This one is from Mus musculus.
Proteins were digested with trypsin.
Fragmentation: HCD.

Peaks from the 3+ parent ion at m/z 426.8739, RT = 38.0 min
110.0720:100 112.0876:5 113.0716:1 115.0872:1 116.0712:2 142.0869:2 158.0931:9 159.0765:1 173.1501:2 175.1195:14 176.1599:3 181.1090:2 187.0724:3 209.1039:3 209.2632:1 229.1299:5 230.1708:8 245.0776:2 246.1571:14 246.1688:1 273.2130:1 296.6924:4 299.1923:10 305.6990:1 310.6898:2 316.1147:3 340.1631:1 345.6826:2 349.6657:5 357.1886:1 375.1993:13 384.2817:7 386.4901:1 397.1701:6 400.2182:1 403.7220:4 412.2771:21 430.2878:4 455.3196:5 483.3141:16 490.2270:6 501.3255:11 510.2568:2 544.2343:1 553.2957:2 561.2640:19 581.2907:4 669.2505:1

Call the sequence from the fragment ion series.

With a charge of 3+, the precursor at m/z 426.8739 amounts to 1277.600 Da as a neutral molecule.

Reading the y ions from the C-terminus, with water plus a proton (19.018) as the start:
y1 175.1195: +156.1017 = R
y2 246.1571: +71.0376 = A
y3 375.1993: +129.0422 = E
y4 490.2270: +115.0277 = D
y5 561.2640: +71.0370 = A
MH+ exceeds the last y ion by 717.34, corresponding to an open gap

b ladder, starting at 1.007 for a proton, read from the N-terminus:
b1 397.1701: +396.1628 = S(+79.97) with the terminal +229.16
b2 510.2568: +113.0867 = L/I
b3 581.2907: +71.0339 = A

Joining the ladders at b 581.2907 and y 561.2640: 137.06 = H

Peptide match (tmt)-S(ph)LAHADEAR; calc. mass 1277.597 Da. Telling L from I takes more than these masses.

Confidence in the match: confident
Fragment assignments: imm(H) at 110.0720, imm(R-NH3) at 112.0876, y1-NH3 at 158.0931, int(AD-CO) at 159.0765, y1 at 175.1195, int(AH-CO) at 181.1090, int(AD) at 187.0724, int(AH) at 209.1039, y2-NH3 at 229.1299, whole tag at 230.1708, int(DE) at 245.0776, y2 at 246.1571, b4-H3PO4 2+ at 310.6898, int(ADE) at 316.1147, y6 2+ at 349.6657, y3-H2O at 357.1886, y3 at 375.1993, b1 at 397.1701, b6-H3PO4 2+ at 403.7220, b2-H3PO4 at 412.2771, b3-H3PO4 at 483.3141, y4 at 490.2270, b2 at 510.2568, y5-NH3 at 544.2343, a3 at 553.2957, y5 at 561.2640, b3 at 581.2907